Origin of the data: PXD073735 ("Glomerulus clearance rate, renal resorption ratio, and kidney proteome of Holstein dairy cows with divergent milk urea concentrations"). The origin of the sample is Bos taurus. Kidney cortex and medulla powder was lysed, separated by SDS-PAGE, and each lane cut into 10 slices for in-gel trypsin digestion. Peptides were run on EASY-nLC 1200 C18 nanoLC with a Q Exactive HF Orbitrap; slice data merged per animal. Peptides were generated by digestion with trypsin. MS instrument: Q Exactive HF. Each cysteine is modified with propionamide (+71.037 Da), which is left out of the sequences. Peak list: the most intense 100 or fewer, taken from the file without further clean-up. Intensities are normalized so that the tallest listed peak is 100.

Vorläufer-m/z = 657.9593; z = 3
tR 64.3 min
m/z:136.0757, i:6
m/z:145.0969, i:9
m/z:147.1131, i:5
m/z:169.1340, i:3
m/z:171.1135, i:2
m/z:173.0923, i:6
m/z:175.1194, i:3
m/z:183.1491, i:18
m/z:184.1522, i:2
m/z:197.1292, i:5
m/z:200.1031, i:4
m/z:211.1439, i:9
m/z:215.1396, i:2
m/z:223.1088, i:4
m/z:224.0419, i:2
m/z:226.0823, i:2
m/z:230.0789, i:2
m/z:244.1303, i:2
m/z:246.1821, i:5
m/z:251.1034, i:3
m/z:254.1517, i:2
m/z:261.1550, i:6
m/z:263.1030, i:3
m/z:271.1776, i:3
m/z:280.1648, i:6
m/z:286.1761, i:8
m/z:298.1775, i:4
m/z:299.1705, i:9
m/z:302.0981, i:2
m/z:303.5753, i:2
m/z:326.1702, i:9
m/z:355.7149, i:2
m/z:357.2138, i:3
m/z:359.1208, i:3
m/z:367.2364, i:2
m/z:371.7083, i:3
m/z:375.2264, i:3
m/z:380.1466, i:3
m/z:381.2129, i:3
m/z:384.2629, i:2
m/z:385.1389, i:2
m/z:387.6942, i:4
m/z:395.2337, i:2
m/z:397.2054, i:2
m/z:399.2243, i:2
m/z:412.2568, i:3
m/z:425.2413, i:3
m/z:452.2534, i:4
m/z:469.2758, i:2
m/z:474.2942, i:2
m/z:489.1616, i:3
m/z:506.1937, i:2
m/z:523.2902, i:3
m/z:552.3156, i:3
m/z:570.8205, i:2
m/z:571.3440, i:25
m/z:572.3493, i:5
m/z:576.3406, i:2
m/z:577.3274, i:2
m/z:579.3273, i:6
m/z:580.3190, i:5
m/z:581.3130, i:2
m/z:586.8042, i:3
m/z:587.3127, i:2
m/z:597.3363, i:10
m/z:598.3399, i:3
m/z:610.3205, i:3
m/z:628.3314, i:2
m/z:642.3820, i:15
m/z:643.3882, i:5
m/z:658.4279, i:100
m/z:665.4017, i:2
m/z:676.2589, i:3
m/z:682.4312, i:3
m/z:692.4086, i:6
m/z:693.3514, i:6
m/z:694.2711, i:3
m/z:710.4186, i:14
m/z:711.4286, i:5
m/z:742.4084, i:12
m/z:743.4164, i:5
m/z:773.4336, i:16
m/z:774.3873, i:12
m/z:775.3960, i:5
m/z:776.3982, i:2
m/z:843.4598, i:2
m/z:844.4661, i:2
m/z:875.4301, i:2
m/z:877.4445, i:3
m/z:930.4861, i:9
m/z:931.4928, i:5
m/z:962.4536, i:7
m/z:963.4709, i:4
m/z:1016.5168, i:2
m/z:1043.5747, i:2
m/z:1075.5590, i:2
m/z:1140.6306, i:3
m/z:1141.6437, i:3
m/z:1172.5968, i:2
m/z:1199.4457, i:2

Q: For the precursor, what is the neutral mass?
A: The value is 1970.856 Da, the product of (m/z − 1.00728) and 3.

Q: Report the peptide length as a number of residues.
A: 18 amino acid residues.

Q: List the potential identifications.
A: TAN[+0.9840]DAGYFDNEMAPVEVK - 95%

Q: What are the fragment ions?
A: 571.3440 = y5; 773.4336 = y7; 642.3820 = y6; 145.0969 = a2; 326.1702 = internal PVE; 286.1761 = y5++; 136.0757 = imm Y; 173.0923 = b2; 572.3493 = y5 iso1; 147.1131 = y1; 246.1821 = y2; 643.3882 = y6 iso1; 425.2413 = internal PVEV; 676.2589 = b7-H2O; 694.2711 = b7; 359.1208 = internal DNE; 375.2264 = y3; 357.2138 = y3-H2O; 1199.4457 = b11; 302.0981 = internal AN[+0.9840]D; 1016.5168 = y9; 474.2942 = y4; 385.1389 = b4-H2O

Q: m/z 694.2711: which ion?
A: m/z 694.2711 is identified as b7, representing the first 7 residues (TANDAGY), charge 1+.

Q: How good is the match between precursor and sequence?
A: The theoretical value, m/z 657.9595, yields a relative error of -0.4 ppm.

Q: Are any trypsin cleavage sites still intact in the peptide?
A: No site was missed.

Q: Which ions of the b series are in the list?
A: b2, b7 and b11.